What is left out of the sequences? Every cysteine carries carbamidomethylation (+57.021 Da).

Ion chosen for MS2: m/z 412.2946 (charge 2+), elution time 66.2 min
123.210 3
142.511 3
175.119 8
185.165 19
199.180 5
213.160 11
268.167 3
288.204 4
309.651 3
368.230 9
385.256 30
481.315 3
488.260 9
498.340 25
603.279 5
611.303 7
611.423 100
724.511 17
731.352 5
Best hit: VILLLPR (prob. 0.90)
Modified residues: none
Precursor error: +6.7 ppm
Bond coverage: 5 of 6
Neutral mass: 822.575 Da
Peaks accounted for: 175.119 -> y1, 185.165 -> a2, 213.160 -> b2, 368.230 -> y3-NH3, 385.256 -> y3, 481.315 -> y4-NH3, 498.340 -> y4, 611.423 -> y5, 724.511 -> y6

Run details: The sample is from Rattus norvegicus. Enzymatic digestion was performed using trypsin. The peptide ions were fragmented by HCD; the mass spectrometer was Orbitrap Exploris 480.